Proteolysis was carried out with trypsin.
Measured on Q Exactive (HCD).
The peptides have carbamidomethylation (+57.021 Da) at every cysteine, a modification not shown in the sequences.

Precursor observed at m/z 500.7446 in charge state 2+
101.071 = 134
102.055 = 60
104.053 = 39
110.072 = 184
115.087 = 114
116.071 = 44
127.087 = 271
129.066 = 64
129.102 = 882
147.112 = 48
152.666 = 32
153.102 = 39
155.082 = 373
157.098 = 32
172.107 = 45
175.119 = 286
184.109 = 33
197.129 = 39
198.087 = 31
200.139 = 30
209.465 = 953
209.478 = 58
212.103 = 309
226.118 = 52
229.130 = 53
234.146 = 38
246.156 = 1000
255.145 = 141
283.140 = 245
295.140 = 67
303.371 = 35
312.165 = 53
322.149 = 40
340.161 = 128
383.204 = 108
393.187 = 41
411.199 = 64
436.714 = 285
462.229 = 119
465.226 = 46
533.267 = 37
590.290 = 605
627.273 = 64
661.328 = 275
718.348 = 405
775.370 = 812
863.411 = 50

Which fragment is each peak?
175.119 is y1 +R, 246.156 is y2 +A, 462.229 is y4 +TD, 533.267 is y5 +A, 590.290 is y6 +G, 661.328 is y7 +A, 718.348 is y8 +G, 775.370 is y9 +G, 436.714 is y10^2 +P, 465.226 is y11^2 +G, 129.066 is b2 +AG, 226.118 is b3 +P, 283.140 is b4 +G, 340.161 is b5 +G, 411.199 is b6 +A, 229.130 is y2-NH3, 322.149 is b5-H2O, 393.187 is b6-H2O, 101.071 is a2, 255.145 is a4, 312.165 is a5, 383.204 is a6, 127.087 is int GP-CO, 155.082 is int GP, 212.103 is int GPG

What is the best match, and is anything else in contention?
AGPGGAGATDAR
Certainty: very strong, 99%

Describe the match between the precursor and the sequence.
+1.3 ppm, based on a calculated m/z of 500.7440.

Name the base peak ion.
The annotation at m/z 246.156 is y2, which stands for the last 2 residues (AR), charge 1+.

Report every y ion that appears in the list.
y1, y2, y4, y5, y6, y7, y8, y9, y10 and y11.

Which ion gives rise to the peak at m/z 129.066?
The signal at m/z 129.066 is annotated b2: the first 2 residues (AG), charge 1+.